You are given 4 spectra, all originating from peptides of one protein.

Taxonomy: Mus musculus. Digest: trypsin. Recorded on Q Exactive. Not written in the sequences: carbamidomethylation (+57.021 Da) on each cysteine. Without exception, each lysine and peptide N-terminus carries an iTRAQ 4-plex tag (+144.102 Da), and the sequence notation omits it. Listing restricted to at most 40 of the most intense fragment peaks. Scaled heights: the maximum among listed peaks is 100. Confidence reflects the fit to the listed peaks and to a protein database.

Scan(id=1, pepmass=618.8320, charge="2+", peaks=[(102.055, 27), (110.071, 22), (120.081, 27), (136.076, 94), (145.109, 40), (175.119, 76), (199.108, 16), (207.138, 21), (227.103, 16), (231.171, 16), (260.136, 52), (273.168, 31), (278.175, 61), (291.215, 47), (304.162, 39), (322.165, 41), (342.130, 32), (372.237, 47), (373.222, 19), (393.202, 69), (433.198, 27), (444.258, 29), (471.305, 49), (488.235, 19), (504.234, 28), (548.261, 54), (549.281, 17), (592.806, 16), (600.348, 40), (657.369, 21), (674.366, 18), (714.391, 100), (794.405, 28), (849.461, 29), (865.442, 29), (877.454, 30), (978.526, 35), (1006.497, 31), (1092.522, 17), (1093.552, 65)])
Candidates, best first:
* QVVEGGYEVL | 99%
Matched peaks:
- 231.17: y2
- 273.17: b1
- 372.24: b2
- 471.31: b3
- 600.35: b4
- 657.37: b5
- 714.39: b6
- 877.45: b7
- 1006.50: b8
- 849.46: a7
- 102.06: imm E
- 136.08: imm Y
- 145.11: cleaved tag

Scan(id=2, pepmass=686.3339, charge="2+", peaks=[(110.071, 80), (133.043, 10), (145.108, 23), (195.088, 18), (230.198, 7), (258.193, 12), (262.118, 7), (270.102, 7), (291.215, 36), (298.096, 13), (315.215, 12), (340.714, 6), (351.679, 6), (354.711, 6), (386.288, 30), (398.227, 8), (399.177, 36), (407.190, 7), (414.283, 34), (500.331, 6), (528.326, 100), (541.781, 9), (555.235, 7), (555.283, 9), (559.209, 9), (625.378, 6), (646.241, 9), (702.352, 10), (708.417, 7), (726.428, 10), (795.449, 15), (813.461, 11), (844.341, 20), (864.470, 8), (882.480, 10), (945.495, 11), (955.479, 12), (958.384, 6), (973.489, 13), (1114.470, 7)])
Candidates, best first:
* LGVNPTSCHGW | 99%
Matched peaks:
- 262.12: y2
- 399.18: y3
- 559.21: y4
- 646.24: y5
- 844.34: y7
- 958.38: y8
- 1114.47: y10
- 258.19: b1
- 315.22: b2
- 414.28: b3
- 528.33: b4
- 625.38: b5
- 726.43: b6
- 813.46: b7
- 973.49: b8
- 708.42: b6-H2O
- 795.45: b7-H2O
- 955.48: b8-H2O
- 230.20: a1
- 386.29: a3
- 500.33: a4
- 945.50: a8
- 195.09: internal HG
- 270.10: internal CH-CO
- 298.10: internal CH
- 110.07: imm H
- 133.04: imm C(cam)
- 145.11: cleaved tag

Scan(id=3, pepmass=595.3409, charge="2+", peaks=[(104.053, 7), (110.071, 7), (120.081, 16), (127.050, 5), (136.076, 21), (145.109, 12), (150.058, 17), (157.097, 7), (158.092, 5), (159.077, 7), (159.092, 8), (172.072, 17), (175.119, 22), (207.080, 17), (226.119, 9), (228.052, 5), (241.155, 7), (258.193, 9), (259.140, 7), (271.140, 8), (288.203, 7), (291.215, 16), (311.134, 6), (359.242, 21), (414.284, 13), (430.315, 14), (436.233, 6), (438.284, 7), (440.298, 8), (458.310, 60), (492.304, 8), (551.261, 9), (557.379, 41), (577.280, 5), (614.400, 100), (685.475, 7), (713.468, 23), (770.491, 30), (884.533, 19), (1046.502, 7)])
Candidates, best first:
* ITVVGVGNVGM | 99%
Matched peaks:
- 150.06: y1
- 207.08: y2
- 258.19: b1
- 359.24: b2
- 458.31: b3
- 557.38: b4
- 614.40: b5
- 713.47: b6
- 770.49: b7
- 884.53: b8
- 440.30: b3-H2O
- 430.32: a3
- 685.48: a6
- 157.10: internal VG
- 172.07: internal GN
- 271.14: internal VGN
- 104.05: imm M
- 145.11: cleaved tag

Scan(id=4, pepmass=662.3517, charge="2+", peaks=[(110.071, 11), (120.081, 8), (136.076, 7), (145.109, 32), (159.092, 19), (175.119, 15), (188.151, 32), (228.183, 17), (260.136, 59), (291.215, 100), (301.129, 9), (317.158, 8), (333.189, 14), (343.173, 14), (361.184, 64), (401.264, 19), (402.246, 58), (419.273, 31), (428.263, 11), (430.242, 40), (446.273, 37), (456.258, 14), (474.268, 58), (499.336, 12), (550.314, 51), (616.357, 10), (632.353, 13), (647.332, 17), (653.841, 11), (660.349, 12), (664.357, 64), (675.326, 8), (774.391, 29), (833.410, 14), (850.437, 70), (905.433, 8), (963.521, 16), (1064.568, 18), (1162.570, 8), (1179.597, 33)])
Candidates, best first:
* DTLWNMQK | 99%
Matched peaks:
- 291.22: y1
- 419.27: y2
- 550.31: y3
- 664.36: y4
- 850.44: y5
- 963.52: y6
- 1064.57: y7
- 260.14: b1
- 361.18: b2
- 474.27: b3
- 660.35: b4
- 774.39: b5
- 905.43: b6
- 401.26: y2-H2O
- 402.25: y2-NH3
- 647.33: y4-NH3
- 833.41: y5-NH3
- 343.17: b2-H2O
- 456.26: b3-H2O
- 333.19: a2
- 446.27: a3
- 632.35: a4
- 653.84: p-NH3++
- 301.13: internal WN
- 159.09: imm W
- 145.11: cleaved tag

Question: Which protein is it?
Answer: L-lactate dehydrogenase C chain (Ldhc, P00342).

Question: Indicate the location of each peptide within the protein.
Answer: ITVVGVGNVGM (23-33), LGVNPTSCHGW (178-188), QVVEGGYEVL (233-242), DTLWNMQK (321-328).

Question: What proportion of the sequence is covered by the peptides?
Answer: 40 of its 332 residues (12%).